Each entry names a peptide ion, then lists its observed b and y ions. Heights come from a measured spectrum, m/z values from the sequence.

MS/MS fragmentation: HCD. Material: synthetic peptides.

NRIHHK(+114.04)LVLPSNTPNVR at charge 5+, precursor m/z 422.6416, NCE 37
175.119,320 [y_1]
243.145,150 [y_4^2]
261.151,60 [b_4^2]
271.151,140 [b_2]
274.187,150 [y_2]
329.680,150 [b_5^2]
384.235,70 [b_3]
388.230,300 [y_3]
442.733,30 [y_8^2]
450.749,370 [b_6^2]
485.283,999 [y_4]
499.275,30 [y_9^2]
507.291,340 [b_7^2]
521.294,500 [b_4]
542.306,60 [b_13^3]
548.809,20 [y_10^2]
556.825,240 [b_8^2]
586.331,60 [y_5]
613.367,110 [b_9^2]
658.353,400 [b_5]
700.374,70 [y_6]
787.406,110 [y_7]

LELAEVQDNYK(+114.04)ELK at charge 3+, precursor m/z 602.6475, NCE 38
147.113,210 [y_1]
243.134,999 [b_2]
260.197,210 [y_2]
356.218,100 [b_3]
389.239,170 [y_3]
427.255,60 [b_4]
556.298,70 [b_5]
576.288,30 [y_8^2]
631.377,340 [y_4]
655.366,20 [b_6]
794.441,220 [y_5]
908.484,250 [y_6]
1023.511,430 [y_7]
1151.569,260 [y_8]
1250.638,130 [y_9]
1379.680,50 [y_10]
1450.717,40 [y_11]

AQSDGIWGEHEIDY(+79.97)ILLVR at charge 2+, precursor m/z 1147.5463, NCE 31
175.119,999 [y_1]
200.103,330 [b_2]
274.187,490 [y_2]
387.271,719 [y_3]
459.183,140 [b_5]
500.355,180 [y_4]
572.267,180 [b_6]
675.844,310 [y_10^2]
758.347,150 [b_7]
768.877,160 [y_12^2]
856.469,809 [y_6]
861.916,939 [y_13^2]
946.969,839 [y_15^2]
971.496,480 [y_7]
1047.998,150 [y_17^2]
1084.580,609 [y_8]
1210.512,350 [b_11]
1213.623,360 [y_9]
1350.682,759 [y_10]
1536.746,669 [y_12]
1722.825,320 [y_13]

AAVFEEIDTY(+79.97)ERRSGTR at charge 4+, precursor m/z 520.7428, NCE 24
143.081,110 [b_2]
242.150,60 [b_3]
478.556,10 [y_11^3]
521.570,70 [y_12^3]
564.584,240 [y_13^3]
603.275,40 [y_9^2]
613.607,999 [y_14^3]
646.630,709 [y_15^3]
647.304,180 [b_6]
660.788,100 [y_10^2]
670.309,130 [y_16^3]
717.330,60 [y_11^2]
781.852,100 [y_12^2]
846.373,100 [y_13^2]
919.907,40 [y_14^2]

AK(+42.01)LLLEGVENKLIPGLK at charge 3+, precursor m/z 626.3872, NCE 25
242.150,300 [b_2]
355.234,120 [b_3]
414.271,90 [y_4]
468.318,40 [b_4]
506.314,10 [y_9^2]
527.355,10 [y_5]
581.402,10 [b_5]
584.358,70 [y_11^2]
640.439,10 [y_6]
648.880,110 [y_12^2]
705.422,220 [y_13^2]
761.964,509 [y_14^2]
818.506,999 [y_15^2]
903.559,10 [y_16^2]